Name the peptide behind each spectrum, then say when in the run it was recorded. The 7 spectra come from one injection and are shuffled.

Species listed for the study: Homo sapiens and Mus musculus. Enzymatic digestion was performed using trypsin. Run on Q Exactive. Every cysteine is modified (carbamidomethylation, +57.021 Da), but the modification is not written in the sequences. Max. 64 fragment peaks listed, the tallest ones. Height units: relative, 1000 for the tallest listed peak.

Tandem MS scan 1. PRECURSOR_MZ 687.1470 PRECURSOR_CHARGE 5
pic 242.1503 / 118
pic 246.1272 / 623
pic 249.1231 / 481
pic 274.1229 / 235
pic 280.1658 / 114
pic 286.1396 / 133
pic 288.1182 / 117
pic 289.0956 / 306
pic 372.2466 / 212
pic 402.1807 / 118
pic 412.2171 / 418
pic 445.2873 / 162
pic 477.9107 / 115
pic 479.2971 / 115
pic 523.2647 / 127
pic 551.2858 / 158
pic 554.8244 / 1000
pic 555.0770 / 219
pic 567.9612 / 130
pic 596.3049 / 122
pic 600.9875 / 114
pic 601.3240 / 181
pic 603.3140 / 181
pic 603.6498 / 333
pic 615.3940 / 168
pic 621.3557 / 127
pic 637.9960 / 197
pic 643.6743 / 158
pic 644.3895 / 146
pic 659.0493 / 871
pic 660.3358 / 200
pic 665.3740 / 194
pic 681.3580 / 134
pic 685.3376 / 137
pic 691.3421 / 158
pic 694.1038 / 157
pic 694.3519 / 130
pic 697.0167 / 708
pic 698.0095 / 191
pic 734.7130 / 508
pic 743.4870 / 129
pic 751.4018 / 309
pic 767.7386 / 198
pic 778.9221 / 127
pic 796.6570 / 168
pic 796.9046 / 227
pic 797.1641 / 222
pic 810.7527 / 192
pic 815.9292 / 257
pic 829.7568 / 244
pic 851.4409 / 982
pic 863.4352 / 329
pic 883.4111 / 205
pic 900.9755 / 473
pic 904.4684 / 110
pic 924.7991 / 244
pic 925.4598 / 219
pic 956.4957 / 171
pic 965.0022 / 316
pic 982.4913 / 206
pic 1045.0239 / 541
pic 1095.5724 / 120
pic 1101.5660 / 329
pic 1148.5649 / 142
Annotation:
  445.2873 y4
  615.3940 y6 +AV
  743.4870 y7 +K
  372.2466 y7^2+
  479.2971 y9^2+ +VD
  601.3240 y11^2+ +ED
  665.3740 y12^2+ +K
  751.4018 y14^2+ +GD
  815.9292 y15^2+ +E
  851.4409 y16^2+ +A
  567.9612 y16^3+
  900.9755 y17^2+ +V
  600.9875 y17^3+
  965.0022 y18^2+ +Q
  643.6743 y18^3+
  1045.0239 y19^2+ +C
  697.0167 y19^3+
  1101.5660 y20^2+ +I
  734.7130 y20^3+
  767.7386 y21^3+ +V
  810.7527 y22^3+ +E
  829.7568 y23^3+ +G
  863.4352 y24^3+ +T
  924.7991 y26^3+ +PS
  249.1231 b2 +TF
  660.3358 b6
  956.4957 y18-NH3^2+
  246.1272 int IC-CO
  274.1229 int IC
  286.1396 int PST
  288.1182 int TGE
  289.0956 int CQ
  402.1807 int ICQ
  412.2171 int PTVN
  596.3049 int PTVNPS
What it could be:
1. TFPTVNPSTGEVICQVAEGDKEDVDKAVKAAR	very high
RT (min): 125.6

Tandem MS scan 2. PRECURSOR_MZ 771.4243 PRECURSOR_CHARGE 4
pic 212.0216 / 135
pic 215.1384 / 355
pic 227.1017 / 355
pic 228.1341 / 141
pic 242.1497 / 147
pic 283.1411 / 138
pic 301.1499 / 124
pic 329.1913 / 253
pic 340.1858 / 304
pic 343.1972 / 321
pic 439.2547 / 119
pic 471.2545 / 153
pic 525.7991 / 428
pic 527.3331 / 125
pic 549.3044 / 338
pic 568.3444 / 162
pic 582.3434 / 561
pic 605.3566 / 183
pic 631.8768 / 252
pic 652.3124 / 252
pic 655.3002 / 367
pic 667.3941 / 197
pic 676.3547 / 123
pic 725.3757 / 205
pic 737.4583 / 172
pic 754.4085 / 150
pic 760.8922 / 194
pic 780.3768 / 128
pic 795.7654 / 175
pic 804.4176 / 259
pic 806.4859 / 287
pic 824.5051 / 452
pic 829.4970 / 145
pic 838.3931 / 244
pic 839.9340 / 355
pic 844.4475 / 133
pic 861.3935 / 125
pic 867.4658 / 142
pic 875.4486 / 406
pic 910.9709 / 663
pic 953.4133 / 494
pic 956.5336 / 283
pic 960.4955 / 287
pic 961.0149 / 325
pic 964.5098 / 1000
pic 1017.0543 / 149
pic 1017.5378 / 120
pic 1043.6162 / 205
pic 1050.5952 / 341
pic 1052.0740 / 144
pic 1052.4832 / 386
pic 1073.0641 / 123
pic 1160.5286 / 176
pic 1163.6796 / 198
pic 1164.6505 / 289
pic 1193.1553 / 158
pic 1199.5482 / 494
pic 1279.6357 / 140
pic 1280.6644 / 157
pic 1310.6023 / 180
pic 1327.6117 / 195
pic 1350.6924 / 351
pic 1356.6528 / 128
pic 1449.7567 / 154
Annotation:
  605.3566 y5
  867.4658 y7 +FD
  964.5098 y8 +P
  1279.6357 y11 +DSL
  1350.6924 y12 +A
  1449.7567 y13 +V
  725.3757 y13^2+
  760.8922 y14^2+ +A
  804.4176 y15^2+ +S
  839.9340 y16^2+ +A
  875.4486 y17^2+ +A
  910.9709 y18^2+ +A
  960.4955 y19^2+ +V
  1017.0543 y20^2+ +L
  527.3331 b4
  737.4583 b6 +PL
  824.5051 b7 +S
  1050.5952 b9 +PE
  525.7991 b9^2+
  1163.6796 b10 +L
  582.3434 b10^2+
  631.8768 b11^2+ +V
  667.3941 b12^2+ +A
  1073.0641 y21-NH3^2+
  806.4859 b7-H2O
  227.1017 int EP
  242.1497 int VAA
  301.1499 int AAAS
  340.1858 int IEP
  439.2547 int PELV
What it could be:
1. KRIEPLSPELVAAASAVADSLPFDKQTTK	very high
RT (min): 134.8

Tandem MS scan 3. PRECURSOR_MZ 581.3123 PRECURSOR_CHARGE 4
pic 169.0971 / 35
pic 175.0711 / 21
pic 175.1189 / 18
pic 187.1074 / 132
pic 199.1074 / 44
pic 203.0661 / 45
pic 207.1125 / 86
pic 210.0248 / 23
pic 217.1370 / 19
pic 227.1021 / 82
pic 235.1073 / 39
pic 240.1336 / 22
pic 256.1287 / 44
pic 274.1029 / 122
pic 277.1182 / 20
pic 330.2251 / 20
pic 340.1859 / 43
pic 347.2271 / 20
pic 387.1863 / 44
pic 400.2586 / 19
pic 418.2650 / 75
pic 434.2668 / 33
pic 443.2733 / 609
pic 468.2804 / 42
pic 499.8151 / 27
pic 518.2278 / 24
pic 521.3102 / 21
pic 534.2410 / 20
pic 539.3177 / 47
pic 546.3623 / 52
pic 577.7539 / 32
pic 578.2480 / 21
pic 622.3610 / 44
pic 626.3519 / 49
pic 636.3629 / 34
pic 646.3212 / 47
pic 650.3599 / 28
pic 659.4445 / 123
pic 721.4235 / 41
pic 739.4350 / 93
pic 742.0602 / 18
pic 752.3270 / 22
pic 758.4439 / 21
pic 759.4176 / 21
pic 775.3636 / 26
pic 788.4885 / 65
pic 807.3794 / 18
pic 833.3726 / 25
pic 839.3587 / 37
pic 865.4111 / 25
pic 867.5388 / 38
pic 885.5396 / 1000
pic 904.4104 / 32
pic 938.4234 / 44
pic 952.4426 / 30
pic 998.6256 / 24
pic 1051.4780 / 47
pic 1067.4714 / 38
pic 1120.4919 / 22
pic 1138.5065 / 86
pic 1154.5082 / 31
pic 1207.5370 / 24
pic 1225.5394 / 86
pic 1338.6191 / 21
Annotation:
  347.2271 y3 +SIK
  418.2650 y4 +A
  546.3623 y5 +K
  659.4445 y6 +L
  330.2251 y6^2+
  788.4885 y7 +E
  885.5396 y8 +P
  443.2733 y8^2+
  998.6256 y9 +I
  499.8151 y9^2+
  636.3629 y12^2+ +SDA
  187.1074 b2 +VS
  807.3794 b7
  938.4234 b8 +M
  400.2586 y4-H2O
  434.2668 y8-H2O^2+
  169.0971 b2-H2O
  256.1287 b3-H2O
  175.0711 int SS
  199.1074 int PE-CO
  203.0661 int SD
  207.1125 int SF-CO
  227.1021 int PE
  235.1073 int SF
  274.1029 int SDA
  277.1182 int FE
  340.1859 int IPE
  387.1863 int EEK
  468.2804 int PELK
  518.2278 int EEKM
  539.3177 int PELKA
  626.3519 int PELKAS
What it could be:
1. VSSFEEKMISDAIPELKASIK	very high
RT (min): 132.2

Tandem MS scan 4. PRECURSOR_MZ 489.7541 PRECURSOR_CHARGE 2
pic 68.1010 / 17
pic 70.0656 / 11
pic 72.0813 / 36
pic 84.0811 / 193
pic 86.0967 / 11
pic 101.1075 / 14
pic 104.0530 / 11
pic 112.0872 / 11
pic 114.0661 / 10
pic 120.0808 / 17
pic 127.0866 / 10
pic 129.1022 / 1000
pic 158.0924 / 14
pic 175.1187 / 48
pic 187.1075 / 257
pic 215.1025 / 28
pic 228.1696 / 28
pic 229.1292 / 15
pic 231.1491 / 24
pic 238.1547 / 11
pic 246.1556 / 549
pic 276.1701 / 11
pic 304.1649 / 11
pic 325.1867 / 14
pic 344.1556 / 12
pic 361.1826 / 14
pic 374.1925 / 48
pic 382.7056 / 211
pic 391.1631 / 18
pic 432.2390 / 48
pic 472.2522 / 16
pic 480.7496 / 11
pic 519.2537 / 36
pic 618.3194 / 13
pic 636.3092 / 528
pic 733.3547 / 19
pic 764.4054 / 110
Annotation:
  175.1187 y1 +R
  246.1556 y2 +A
  361.1826 y3 +D
  636.3092 y6 +FGA
  764.4054 y7 +K
  382.7056 y7^2+
  432.2390 y8^2+ +V
  215.1025 b2 +DV
  618.3194 b6
  733.3547 b7 +D
  158.0924 y1-NH3
  229.1292 y2-NH3
  344.1556 y3-NH3
  374.1925 y7-NH3^2+
  325.1867 b3-H2O
  472.2522 b4-H2O
  187.1075 a2
  480.7496 precursor-H2O^2+
  228.1696 int VK
  276.1701 int KF
  391.1631 int FGAD
  72.0813 imm. V
  84.0811 imm. K-NH3
  101.1075 imm. K
  112.0872 imm. R-NH3
  120.0808 imm. F
What it could be:
1. DVKFGADAR	very high
RT (min): 43.8

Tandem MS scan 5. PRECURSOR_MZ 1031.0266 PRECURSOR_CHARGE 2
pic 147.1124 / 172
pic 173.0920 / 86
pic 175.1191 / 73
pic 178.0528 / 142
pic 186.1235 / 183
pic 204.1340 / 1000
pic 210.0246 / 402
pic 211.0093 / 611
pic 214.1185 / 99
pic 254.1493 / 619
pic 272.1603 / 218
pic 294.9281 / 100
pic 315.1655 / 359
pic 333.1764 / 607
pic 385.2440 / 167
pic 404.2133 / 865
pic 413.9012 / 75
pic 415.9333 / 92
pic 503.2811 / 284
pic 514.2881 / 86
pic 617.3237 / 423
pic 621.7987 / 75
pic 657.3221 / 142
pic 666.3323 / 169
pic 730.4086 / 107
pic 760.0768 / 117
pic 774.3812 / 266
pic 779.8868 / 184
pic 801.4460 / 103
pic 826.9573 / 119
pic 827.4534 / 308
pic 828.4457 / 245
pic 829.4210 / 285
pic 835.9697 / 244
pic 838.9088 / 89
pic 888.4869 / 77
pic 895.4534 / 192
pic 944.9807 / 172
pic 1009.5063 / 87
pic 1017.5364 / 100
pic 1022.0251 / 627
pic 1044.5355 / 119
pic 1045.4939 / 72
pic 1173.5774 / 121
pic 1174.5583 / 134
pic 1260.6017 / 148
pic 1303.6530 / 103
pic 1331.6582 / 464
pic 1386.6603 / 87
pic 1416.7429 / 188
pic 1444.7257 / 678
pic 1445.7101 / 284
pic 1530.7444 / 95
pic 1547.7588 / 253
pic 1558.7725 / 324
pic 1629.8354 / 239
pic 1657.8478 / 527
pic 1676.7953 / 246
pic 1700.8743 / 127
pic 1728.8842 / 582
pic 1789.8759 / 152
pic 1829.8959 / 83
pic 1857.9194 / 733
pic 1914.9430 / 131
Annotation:
  147.1124 y1 +K
  204.1340 y2 +G
  333.1764 y3 +E
  404.2133 y4 +A
  503.2811 y5 +V
  617.3237 y6 +N
  730.4086 y7 +I
  801.4460 y8 +A
  888.4869 y9 +S
  1547.7588 y15
  774.3812 y15^2+
  1676.7953 y16 +E
  838.9088 y16^2+
  1789.8759 y17 +L
  895.4534 y17^2+
  944.9807 y18^2+ +V
  173.0920 b2 +AT
  272.1603 b3 +V
  385.2440 b4 +L
  514.2881 b5 +E
  1044.5355 b10
  1173.5774 b11 +E
  1260.6017 b12 +S
  1331.6582 b13 +A
  666.3323 b13^2+
  1444.7257 b14 +I
  1558.7725 b15 +N
  779.8868 b15^2+
  1657.8478 b16 +V
  829.4210 b16^2+
  1728.8842 b17 +A
  1857.9194 b18 +E
  1914.9430 b19 +G
  186.1235 y2-H2O
  315.1655 y3-H2O
  1530.7444 y15-NH3
  254.1493 b3-H2O
  621.7987 b12-H2O^2+
  657.3221 b13-H2O^2+
  1303.6530 a13
  1629.8354 a16
  1700.8743 a17
  1022.0251 precursor-H2O^2+
  214.1185 int NV
What it could be:
1. ATVLESEGTRESAINVAEGK	very high
RT (min): 84.3

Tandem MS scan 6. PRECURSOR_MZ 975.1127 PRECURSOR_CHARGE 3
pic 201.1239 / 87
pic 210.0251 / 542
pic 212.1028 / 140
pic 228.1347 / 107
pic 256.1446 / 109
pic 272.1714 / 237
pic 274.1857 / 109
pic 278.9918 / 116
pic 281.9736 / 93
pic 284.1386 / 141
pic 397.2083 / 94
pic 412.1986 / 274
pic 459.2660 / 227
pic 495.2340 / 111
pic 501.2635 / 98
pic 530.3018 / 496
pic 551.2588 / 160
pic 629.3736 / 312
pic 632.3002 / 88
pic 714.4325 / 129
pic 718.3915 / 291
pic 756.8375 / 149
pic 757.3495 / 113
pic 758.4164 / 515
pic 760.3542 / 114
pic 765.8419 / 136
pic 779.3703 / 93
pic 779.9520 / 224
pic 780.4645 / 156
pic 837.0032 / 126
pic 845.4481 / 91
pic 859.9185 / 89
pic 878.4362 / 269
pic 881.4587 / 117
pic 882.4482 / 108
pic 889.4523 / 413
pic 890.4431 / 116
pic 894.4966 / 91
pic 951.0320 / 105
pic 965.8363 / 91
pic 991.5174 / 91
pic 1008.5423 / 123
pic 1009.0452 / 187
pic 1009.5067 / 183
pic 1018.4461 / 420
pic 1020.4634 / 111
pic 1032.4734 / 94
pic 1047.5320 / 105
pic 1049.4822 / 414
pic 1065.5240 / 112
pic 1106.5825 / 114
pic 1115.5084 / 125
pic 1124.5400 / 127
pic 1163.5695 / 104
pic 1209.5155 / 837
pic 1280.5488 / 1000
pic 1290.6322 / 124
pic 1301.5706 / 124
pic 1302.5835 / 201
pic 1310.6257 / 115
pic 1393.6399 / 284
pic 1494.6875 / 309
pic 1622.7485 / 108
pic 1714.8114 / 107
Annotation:
  274.1857 y2 +VR
  459.2660 y4 +NA
  530.3018 y5 +A
  629.3736 y6 +V
  758.4164 y7 +E
  889.4523 y8 +M
  1049.4822 y9 +C
  1209.5155 y10 +C
  1280.5488 y11 +A
  1393.6399 y12 +L
  1494.6875 y13 +T
  1622.7485 y14 +Q
  501.2635 b3 +KWW
  632.3002 b4 +M
  760.3542 b6 +GA
  1018.4461 b8 +EE
  1115.5084 b9 +P
  1301.5706 b10 +W
  765.8419 b12^2+ +QT
  1714.8114 b14 +LA
  1032.4734 y9-NH3
  756.8375 b12-H2O^2+
  256.1446 int PW-CO
  284.1386 int PW
  412.1986 int PWQ
What it could be:
1. KWWMGAEEPWQTLACCMEVANAVR	very high
RT (min): 137.9

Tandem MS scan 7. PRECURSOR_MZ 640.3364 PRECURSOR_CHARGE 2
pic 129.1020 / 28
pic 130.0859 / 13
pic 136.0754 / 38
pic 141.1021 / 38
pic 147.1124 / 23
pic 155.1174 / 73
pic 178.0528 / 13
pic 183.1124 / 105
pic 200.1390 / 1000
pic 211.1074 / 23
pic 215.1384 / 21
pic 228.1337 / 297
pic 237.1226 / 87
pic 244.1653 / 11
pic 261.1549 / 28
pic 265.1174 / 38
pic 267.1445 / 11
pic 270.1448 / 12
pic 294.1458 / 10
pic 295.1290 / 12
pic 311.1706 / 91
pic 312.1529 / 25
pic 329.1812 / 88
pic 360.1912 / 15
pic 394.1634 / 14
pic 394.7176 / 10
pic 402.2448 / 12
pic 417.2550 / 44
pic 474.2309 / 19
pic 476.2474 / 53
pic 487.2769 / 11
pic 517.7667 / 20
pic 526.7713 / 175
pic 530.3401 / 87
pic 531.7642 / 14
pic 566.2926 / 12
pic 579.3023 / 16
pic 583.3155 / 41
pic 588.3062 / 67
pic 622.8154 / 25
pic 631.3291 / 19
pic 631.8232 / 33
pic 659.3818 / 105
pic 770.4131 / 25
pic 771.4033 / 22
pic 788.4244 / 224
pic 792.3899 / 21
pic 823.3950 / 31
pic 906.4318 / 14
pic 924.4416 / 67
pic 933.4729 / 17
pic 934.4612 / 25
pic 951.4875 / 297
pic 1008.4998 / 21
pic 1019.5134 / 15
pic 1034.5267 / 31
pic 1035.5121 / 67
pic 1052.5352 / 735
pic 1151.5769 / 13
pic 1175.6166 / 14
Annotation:
  147.1124 y1 +K
  261.1549 y2 +N
  417.2550 y3 +R
  530.3401 y4 +L
  659.3818 y5 +E
  788.4244 y6 +E
  394.7176 y6^2+
  951.4875 y7 +Y
  476.2474 y7^2+
  1052.5352 y8 +T
  526.7713 y8^2+
  583.3155 y9^2+ +I
  228.1337 b2 +NI
  329.1812 b3 +T
  1019.5134 b8
  129.1020 y1-H2O
  130.0859 y1-NH3
  770.4131 y6-H2O
  771.4033 y6-NH3
  933.4729 y7-H2O
  934.4612 y7-NH3
  1034.5267 y8-H2O
  1035.5121 y8-NH3
  517.7667 y8-H2O^2+
  211.1074 b2-NH3
  311.1706 b3-H2O
  312.1529 b3-NH3
  474.2309 b4-H2O
  200.1390 a2
  631.3291 precursor-H2O^2+
  631.8232 precursor-NH3^2+
  215.1384 int IT
  237.1226 int TY-CO
  265.1174 int TY
  136.0754 imm. Y
What it could be:
1. NITYEELRNK	very high
RT (min): 62.2